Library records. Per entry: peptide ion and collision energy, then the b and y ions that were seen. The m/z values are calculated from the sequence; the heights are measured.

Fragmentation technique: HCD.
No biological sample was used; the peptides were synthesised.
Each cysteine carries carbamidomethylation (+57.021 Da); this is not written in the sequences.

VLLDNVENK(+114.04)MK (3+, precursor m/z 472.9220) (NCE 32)
147.113 | 26 = y1
213.160 | 55 = b2
278.153 | 29 = y2
326.244 | 7 = b3
431.726 | 4 = y6^2
441.271 | 10 = b4
488.748 | 3 = y7^2
520.291 | 30 = y3
546.261 | 6 = y8^2
555.314 | 30 = b5
602.803 | 6 = y9^2
634.334 | 91 = y4
654.382 | 9 = b6
659.345 | 2 = y10^2
763.377 | 100 = y5
862.445 | 22 = y6
976.488 | 21 = y7
1091.515 | 28 = y8
1204.599 | 2 = y9

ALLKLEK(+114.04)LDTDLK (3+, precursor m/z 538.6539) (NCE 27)
147.113 | 6 = y1
185.128 | 26 = b2
260.197 | 22 = y2
298.213 | 2 = b3
473.764 | 5 = y7^2
476.271 | 5 = y4
569.845 | 1 = b9^2
591.298 | 17 = y5
594.827 | 4 = y9^2
658.875 | 25 = y10^2
668.434 | 5 = b6
677.882 | 6 = b11^2
704.383 | 14 = y6
715.417 | 100 = y11^2
771.959 | 10 = y12^2
910.572 | 2 = b7
1075.563 | 2 = y8
1188.647 | 6 = y9

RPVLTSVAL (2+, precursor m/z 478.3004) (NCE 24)
132.102 | 34 = y1
203.139 | 47 = y2
302.207 | 2 = y3
327.700 | 3 = b6^2
377.235 | 14 = b7^2
412.753 | 28 = b8^2
466.314 | 2 = b4
567.361 | 4 = b5
654.393 | 29 = b6
753.462 | 100 = b7
824.499 | 65 = b8

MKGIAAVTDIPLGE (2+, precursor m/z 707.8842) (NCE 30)
148.060 | 7 = y1
205.082 | 18 = y2
260.143 | 3 = b2
318.166 | 8 = y3
415.219 | 100 = y4
430.248 | 4 = b4
444.236 | 5 = b9^2
501.285 | 6 = b5
528.303 | 5 = y5
549.305 | 6 = b11^2
572.323 | 8 = b6
671.391 | 17 = b7
744.377 | 2 = y7
772.439 | 4 = b8
843.446 | 1 = y8
887.466 | 24 = b9
1000.550 | 48 = b10
1097.602 | 2 = b11
1210.686 | 6 = b12